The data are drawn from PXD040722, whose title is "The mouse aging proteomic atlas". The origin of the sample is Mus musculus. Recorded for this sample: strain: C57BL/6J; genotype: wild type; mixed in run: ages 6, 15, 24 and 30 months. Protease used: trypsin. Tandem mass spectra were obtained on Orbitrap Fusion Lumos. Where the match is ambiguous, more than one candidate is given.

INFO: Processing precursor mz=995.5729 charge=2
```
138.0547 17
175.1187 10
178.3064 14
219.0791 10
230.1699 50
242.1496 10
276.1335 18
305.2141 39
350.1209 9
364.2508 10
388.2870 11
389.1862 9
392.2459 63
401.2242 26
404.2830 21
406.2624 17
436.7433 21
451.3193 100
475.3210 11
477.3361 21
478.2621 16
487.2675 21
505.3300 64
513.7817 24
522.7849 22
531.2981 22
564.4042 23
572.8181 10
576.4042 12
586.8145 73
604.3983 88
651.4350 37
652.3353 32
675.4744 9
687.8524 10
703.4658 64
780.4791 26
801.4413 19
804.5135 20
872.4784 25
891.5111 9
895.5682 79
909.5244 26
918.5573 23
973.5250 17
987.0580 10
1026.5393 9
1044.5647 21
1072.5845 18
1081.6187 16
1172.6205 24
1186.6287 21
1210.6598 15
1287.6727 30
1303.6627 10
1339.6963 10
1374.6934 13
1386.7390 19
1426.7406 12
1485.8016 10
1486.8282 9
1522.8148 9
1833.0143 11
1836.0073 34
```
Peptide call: [+304.2071]-SIVVTNYEESIK[+304.2071]
Certainty: secure, 99%
Modifications: a TMTpro tag on the N-terminus and a TMTpro tag on K12
Formula: C77[13C]14H150N16[15N]4O28
Theoretical neutral mass: 1989.1280 Da
Mass error: +1.7 ppm
Protein match: 4-hydroxyphenylpyruvate dioxygenase (Hpd, P49429)
Protein's organism: Mus musculus
Neutral mass: 1989.131 Da
Order not fixed by the main ion series: none
Peak annotations: 451.3193 y1, 604.3983 b3, 703.4658 b4, 505.3300 b2, 392.2459 b1, 305.2141 intact tag, 651.4350 y3, 1287.6727 y8, 909.5244 y5, 780.4791 y4, 564.4042 y2, 918.5573 b6, 477.3361 a2, 1186.6287 y7, 804.5135 b5, 1386.7390 y9, 1072.5845 y6, 1081.6187 b7, 1210.6598 b8, 576.4042 a3, 1426.7406 b10, 1339.6963 b9, 364.2508 a1, 1485.8016 y10, 987.0580 prec-NH3^2, 891.5111 y5-H2O, 675.4744 a4